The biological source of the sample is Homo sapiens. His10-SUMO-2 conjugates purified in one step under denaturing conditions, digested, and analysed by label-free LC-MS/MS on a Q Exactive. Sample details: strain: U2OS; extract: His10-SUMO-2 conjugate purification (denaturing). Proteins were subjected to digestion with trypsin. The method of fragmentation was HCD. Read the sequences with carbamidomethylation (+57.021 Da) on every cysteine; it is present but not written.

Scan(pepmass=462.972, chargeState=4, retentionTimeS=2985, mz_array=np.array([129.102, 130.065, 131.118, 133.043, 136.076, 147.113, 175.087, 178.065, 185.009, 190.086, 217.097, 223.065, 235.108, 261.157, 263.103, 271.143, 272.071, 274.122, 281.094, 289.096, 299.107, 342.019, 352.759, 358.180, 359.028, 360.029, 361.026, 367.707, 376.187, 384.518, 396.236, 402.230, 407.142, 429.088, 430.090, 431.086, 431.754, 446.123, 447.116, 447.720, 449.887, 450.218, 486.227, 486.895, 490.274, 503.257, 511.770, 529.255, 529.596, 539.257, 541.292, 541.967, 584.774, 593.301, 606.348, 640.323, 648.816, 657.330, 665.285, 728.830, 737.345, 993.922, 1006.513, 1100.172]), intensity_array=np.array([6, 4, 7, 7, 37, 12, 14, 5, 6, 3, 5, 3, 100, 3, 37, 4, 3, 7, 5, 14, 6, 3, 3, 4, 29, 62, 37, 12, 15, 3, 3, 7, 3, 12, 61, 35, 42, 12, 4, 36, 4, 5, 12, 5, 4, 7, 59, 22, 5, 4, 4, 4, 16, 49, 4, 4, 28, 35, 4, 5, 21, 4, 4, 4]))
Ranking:
1. DFLCQYCAQRFGRK (high, 99%)
Theoretical neutral mass: 1847.8559 Da | Precursor neutral mass: 1847.859 Da | Order taken from the database: D1-F2, Q9-R13
Peak assignments: 129.10 (y1-H2O), 133.04 (imm C(cam)), 136.08 (imm Y), 147.11 (y1), 235.11 (a2), 263.10 (b2), 274.12 (int(LC)), 289.10 (int(CQ)), 358.18 (b3-H2O), 376.19 (b3), 396.24 (y6++), 431.75 (y7++), 490.27 (y4-NH3), 503.26 (y8-NH3++), 511.77 (y8++), 529.60 (y12+++), 593.30 (y9++), 648.82 (y10-NH3++), 657.33 (y10++), 728.83 (y11-NH3++), 737.35 (y11++)